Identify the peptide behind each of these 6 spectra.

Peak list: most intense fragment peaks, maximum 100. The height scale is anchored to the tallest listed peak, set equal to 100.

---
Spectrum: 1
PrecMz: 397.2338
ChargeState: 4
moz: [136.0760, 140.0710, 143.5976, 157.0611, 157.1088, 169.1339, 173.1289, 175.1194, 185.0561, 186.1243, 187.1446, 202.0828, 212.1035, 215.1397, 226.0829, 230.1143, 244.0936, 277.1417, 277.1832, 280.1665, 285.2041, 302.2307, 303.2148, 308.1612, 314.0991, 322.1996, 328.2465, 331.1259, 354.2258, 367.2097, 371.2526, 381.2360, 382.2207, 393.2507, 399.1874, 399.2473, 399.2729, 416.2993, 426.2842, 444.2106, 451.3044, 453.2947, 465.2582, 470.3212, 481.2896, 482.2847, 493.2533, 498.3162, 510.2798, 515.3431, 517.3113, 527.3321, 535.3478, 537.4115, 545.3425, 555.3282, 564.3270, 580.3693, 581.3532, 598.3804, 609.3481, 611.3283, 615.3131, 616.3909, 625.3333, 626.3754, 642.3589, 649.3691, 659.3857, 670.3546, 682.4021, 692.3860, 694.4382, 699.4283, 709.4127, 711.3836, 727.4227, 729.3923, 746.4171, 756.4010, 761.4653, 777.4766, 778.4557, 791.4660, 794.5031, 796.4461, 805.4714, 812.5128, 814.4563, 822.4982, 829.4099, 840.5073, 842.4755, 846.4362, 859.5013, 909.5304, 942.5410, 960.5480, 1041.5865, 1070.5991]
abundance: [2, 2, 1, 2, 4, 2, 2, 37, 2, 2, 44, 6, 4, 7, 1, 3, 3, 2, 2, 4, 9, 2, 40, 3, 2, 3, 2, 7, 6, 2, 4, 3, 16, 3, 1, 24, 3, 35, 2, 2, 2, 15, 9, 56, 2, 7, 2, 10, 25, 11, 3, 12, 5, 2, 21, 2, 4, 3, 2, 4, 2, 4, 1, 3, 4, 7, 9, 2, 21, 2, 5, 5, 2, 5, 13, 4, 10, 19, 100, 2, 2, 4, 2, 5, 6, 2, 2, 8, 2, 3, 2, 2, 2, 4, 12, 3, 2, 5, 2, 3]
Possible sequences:
- RKNVQTISNEIKR, probability 99%
Elemental formula: C66H120N24O21 | Matched intensity: 74% | Bonds covered: 11 of 12 | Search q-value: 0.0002 | Species: Caenorhabditis elegans | Cleavage: one end was not made by the enzyme
Labelled peaks: 143.5976 (y2-NH3^2), 157.1088 (y1-H2O), 175.1194 (y1), 187.1446 (int(TI-CO)), 202.0828 (int(SN)), 212.1035 (int(QT-H2O)), 215.1397 (int(TI)), 226.0829 (int(NE-H2O)), 230.1143 (int(QT)), 244.0936 (int(NE)), 285.2041 (b2), 303.2148 (y2), 331.1259 (int(SNE)), 371.2526 (a3), 381.2360 (b3-H2O), 382.2207 (b3-NH3), 399.2473 (b3), 399.2729 (y3-NH3), 416.2993 (y3), 444.2106 (int(ISNE)), 470.3212 (a4), 481.2896 (b4-NH3), 498.3162 (b4), 527.3321 (y4-H2O), 545.3425 (y4), 598.3804 (a5), 609.3481 (b5-NH3), 626.3754 (b5), 642.3589 (b11^2), 659.3857 (y5), 699.4283 (a6), 709.4127 (b6-H2O), 727.4227 (b6), 729.3923 (y6-NH3), 746.4171 (y6), 812.5128 (a7), 822.4982 (b7-H2O), 840.5073 (b7), 842.4755 (y7-NH3), 859.5013 (y7), 909.5304 (b8-H2O), 942.5410 (y8-H2O), 960.5480 (y8), 1041.5865 (b9), 1070.5991 (y9-H2O)

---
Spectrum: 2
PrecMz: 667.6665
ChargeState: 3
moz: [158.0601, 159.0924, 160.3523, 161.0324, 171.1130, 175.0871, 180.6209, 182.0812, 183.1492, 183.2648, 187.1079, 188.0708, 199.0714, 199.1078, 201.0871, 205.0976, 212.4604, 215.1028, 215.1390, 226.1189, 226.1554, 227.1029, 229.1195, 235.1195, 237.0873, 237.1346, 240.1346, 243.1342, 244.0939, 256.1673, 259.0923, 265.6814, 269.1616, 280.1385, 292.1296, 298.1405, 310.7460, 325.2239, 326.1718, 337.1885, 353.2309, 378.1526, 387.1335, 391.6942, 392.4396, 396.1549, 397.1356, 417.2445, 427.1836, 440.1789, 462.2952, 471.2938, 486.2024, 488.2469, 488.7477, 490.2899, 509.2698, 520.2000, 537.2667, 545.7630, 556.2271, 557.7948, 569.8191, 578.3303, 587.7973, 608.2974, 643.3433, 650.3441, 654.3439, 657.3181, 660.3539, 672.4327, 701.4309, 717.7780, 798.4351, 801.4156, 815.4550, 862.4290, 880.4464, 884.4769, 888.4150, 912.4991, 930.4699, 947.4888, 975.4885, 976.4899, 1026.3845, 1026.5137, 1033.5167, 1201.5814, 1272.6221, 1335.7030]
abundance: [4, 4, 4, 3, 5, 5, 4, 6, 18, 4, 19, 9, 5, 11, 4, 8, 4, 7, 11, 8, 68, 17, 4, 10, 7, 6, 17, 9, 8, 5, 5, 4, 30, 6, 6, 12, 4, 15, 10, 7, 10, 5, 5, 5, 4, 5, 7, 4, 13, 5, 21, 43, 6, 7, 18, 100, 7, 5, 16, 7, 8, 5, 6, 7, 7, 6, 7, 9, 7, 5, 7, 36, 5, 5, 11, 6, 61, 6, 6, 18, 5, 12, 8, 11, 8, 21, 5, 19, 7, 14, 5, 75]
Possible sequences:
- RPVHPIDC(+57.02)PEAEEPKVQ, probability 90%
Elemental formula: C86H137N25O28S | Matched intensity: 35% | Bonds covered: 7 of 16 | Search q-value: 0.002 | Species: Caenorhabditis elegans | Cleavage: one end was not made by the enzyme
Labelled peaks: 229.1195 (y2-NH3), 237.1346 (b2-NH3), 298.1405 (int(PEA)), 325.2239 (int(PKV)), 326.1718 (int(PID)), 353.2309 (b3), 387.1335 (int(C(+57.02)PE)), 427.1836 (int(PEAE)), 462.2952 (a4), 471.2938 (y4), 486.2024 (int(PIDC(+57.02))), 488.2469 (b8^2), 490.2899 (b4), 556.2271 (int(PEAEE)), 798.4351 (b7-NH3), 815.4550 (b7), 947.4888 (a8), 975.4885 (b8), 1026.5137 (y9), 1201.5814 (b10), 1272.6221 (b11)

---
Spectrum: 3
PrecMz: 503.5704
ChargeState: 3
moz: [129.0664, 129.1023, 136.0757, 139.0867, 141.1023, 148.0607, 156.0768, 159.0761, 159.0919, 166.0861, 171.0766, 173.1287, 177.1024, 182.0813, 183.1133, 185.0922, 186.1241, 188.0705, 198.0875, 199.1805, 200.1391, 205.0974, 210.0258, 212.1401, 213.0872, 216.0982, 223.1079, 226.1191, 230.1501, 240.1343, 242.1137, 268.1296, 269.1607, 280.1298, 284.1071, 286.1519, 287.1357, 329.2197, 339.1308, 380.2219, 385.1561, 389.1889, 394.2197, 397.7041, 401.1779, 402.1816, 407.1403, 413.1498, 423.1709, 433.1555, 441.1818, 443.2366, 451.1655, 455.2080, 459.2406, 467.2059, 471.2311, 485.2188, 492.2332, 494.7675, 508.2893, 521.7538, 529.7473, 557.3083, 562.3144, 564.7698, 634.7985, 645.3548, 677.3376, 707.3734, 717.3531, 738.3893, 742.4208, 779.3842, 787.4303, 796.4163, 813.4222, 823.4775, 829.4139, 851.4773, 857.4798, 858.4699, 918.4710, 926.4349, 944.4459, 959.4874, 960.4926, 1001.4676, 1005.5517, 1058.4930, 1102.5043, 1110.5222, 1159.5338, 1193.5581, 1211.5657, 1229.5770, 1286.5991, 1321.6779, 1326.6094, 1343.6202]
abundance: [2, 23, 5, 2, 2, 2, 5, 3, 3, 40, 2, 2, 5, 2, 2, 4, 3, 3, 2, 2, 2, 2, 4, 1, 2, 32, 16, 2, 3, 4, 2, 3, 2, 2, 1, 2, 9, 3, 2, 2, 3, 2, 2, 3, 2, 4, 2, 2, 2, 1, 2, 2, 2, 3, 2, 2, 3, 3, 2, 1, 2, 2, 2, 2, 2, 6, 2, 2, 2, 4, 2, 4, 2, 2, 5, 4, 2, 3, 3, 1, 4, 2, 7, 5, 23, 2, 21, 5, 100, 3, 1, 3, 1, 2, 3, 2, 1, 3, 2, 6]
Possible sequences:
- KERKDGDDPSTGGF, probability 90%
Elemental formula: C62H97N19O25 | Matched intensity: 31% | Bonds covered: 6 of 13 | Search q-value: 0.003 | Species: Caenorhabditis elegans | Cleavage: one end was not made by the enzyme
Labelled peaks: 166.0861 (y1), 198.0875 (int(TGG-H2O)), 205.0974 (y2-H2O), 216.0982 (int(TGG)), 223.1079 (y2), 230.1501 (a2), 240.1343 (b2-H2O), 280.1298 (y3), 564.7698 (b10^2), 634.7985 (b12-H2O^2), 829.4139 (b7), 926.4349 (b8-H2O), 944.4459 (b8), 1110.5222 (b10-H2O), 1211.5657 (b11-H2O), 1229.5770 (b11), 1286.5991 (b12), 1343.6202 (b13)

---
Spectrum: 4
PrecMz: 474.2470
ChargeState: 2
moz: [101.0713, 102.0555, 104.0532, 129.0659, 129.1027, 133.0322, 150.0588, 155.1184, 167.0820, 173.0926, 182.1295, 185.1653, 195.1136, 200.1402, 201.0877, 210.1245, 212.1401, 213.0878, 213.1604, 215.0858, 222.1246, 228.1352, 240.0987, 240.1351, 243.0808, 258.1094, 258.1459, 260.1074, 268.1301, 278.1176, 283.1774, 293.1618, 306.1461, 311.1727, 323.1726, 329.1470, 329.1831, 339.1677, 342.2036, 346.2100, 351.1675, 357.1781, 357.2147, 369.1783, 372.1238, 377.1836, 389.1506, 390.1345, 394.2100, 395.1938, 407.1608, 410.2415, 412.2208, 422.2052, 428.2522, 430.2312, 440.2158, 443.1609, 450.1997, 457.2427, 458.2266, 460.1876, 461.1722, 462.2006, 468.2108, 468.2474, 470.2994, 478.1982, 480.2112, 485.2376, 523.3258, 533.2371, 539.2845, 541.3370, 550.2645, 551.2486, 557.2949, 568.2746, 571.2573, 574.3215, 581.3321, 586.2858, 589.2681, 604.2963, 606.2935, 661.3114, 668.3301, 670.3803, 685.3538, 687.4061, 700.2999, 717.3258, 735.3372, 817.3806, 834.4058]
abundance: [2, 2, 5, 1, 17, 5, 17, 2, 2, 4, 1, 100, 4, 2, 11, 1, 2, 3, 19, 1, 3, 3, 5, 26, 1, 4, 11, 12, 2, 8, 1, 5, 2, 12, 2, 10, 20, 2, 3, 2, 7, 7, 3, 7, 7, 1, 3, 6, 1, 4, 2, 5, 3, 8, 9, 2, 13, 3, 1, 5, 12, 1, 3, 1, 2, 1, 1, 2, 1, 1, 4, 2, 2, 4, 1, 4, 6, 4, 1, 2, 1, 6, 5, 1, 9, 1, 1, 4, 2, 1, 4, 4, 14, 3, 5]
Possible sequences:
- LVEKAEQM, probability 99%
Elemental formula: C40H70N10O14S | Matched intensity: 68% | Bonds covered: 7 of 7 | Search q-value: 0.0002 | Species: Caenorhabditis elegans | Cleavage: one end was not made by the enzyme
Labelled peaks: 101.0713 (imm. Q), 102.0555 (imm. E), 104.0532 (imm. M), 150.0588 (y1), 173.0926 (int(AE-CO)), 185.1653 (a2), 200.1402 (int(KA)), 201.0877 (int(AE)), 213.1604 (b2), 240.0987 (int(EQ-H2O)), 240.1351 (int(EK-H2O)), 258.1094 (int(EQ)), 258.1459 (int(EK)), 260.1074 (y2-H2O), 278.1176 (y2), 311.1727 (int(EKA-H2O)), 329.1470 (int(AEQ)), 329.1831 (int(EKA)), 342.2036 (b3), 357.2147 (int(VEK)), 389.1506 (y3-H2O), 390.1345 (y3-NH3), 407.1608 (y3), 428.2522 (int(VEKA)), 457.2427 (int(KAEQ)), 458.2266 (int(EKAE)), 460.1876 (y4-H2O), 461.1722 (y4-NH3), 470.2994 (b4), 478.1982 (y4), 523.3258 (b5-H2O), 541.3370 (b5), 589.2681 (y5-NH3), 606.2935 (y5), 670.3803 (b6), 717.3258 (y6-H2O), 735.3372 (y6), 817.3806 (y7-NH3), 834.4058 (y7)

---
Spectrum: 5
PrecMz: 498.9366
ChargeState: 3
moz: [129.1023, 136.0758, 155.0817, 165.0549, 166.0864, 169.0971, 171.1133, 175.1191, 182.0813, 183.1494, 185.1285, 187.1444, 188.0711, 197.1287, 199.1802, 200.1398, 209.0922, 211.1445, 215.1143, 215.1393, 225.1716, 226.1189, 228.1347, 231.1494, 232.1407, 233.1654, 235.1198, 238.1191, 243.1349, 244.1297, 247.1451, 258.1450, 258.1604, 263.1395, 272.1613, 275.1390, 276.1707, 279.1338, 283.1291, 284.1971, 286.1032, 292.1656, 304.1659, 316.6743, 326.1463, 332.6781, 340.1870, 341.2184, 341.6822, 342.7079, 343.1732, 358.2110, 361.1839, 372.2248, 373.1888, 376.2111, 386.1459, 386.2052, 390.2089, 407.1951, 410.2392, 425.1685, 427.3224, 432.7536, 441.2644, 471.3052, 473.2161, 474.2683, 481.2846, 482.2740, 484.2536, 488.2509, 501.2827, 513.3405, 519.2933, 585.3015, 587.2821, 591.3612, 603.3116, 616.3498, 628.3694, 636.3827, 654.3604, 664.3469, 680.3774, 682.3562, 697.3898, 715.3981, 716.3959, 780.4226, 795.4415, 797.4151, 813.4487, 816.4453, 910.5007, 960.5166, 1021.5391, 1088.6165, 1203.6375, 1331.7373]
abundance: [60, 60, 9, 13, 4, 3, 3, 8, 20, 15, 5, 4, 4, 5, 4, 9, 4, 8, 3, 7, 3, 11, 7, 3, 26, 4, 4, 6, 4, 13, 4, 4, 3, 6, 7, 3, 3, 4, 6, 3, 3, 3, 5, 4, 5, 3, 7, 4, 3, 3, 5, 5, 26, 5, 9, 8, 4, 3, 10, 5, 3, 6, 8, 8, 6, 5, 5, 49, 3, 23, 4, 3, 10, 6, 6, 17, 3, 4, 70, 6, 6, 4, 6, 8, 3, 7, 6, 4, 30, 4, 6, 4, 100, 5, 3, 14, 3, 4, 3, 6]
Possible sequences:
- YKDKFPLEIEGR, probability 99%
Elemental formula: C69H107N17O20 | Matched intensity: 58% | Bonds covered: 11 of 11 | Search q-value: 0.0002 | Species: Caenorhabditis elegans | Cleavage: one end was not made by the enzyme
Labelled peaks: 136.0758 (imm. Y), 175.1191 (y1), 183.1494 (int(PL-CO)), 211.1445 (int(PL)), 215.1143 (y2-NH3), 215.1393 (int(LE-CO)), 232.1407 (y2), 243.1349 (int(LE)), 244.1297 (int(KD)), 275.1390 (b2-NH3), 276.1707 (int(KF)), 292.1656 (b2), 332.6781 (b5-H2O^2), 340.1870 (int(PLE)), 341.6822 (b5^2), 343.1732 (y3-H2O), 358.2110 (int(FPL)), 361.1839 (y3), 372.2248 (int(KDK)), 390.2089 (b6^2), 407.1951 (b3), 474.2683 (y4), 488.2509 (int(DKFP)), 519.2933 (int(KDKF)), 585.3015 (y5-H2O), 603.3116 (y5), 654.3604 (a5), 664.3469 (b5-H2O), 682.3562 (b5), 716.3959 (y6), 795.4415 (y7-H2O), 813.4487 (y7), 960.5166 (y8), 1021.5391 (b8), 1088.6165 (y9), 1203.6375 (y10), 1331.7373 (y11)

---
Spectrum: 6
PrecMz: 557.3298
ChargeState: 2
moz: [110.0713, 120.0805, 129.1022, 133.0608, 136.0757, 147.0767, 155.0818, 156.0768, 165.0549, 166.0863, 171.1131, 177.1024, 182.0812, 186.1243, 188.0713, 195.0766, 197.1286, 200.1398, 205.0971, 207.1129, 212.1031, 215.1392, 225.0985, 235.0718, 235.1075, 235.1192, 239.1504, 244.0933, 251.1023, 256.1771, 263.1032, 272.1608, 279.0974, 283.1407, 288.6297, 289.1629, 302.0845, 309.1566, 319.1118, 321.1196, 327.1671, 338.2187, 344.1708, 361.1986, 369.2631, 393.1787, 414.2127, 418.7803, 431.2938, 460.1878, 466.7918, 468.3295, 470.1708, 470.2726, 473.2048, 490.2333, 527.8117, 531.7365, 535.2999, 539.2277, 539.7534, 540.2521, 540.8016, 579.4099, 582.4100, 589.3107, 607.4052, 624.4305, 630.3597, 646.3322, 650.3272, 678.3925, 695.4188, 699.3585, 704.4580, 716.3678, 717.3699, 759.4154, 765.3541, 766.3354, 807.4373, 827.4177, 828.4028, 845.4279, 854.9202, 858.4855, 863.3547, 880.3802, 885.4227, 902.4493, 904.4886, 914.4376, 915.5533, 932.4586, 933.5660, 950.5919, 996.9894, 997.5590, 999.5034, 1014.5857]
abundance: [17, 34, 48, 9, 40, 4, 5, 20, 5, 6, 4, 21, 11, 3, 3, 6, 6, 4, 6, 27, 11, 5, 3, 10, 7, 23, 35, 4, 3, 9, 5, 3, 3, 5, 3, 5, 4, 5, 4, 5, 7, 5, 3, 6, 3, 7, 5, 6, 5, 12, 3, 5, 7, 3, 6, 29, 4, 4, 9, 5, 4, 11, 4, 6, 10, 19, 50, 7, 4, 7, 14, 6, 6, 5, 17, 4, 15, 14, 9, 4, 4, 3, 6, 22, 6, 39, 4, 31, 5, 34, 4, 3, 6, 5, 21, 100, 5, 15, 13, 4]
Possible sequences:
- VRVIRPPNY, probability 99%
Elemental formula: C51H84N16O12 | Matched intensity: 29% | Bonds covered: 7 of 8 | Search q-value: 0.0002 | Species: Caenorhabditis elegans | Cleavage: one end was not made by the enzyme
Labelled peaks: 136.0757 (imm. Y), 182.0812 (y1), 239.1504 (b2-NH3), 256.1771 (b2), 279.0974 (y2-NH3), 309.1566 (int(PPN)), 338.2187 (b3-NH3), 369.2631 (int(RVI)), 393.1787 (y3), 466.7918 (b8^2), 468.3295 (b4), 473.2048 (y4-NH3), 490.2333 (y4), 607.4052 (b5-NH3), 624.4305 (b5), 646.3322 (y5), 704.4580 (b6-NH3), 759.4154 (y6), 858.4855 (y7), 915.5533 (b8-NH3), 997.5590 (y8-NH3), 1014.5857 (y8)

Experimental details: The specimen is from Caenorhabditis elegans. Proteolysis was carried out with chymotrypsin.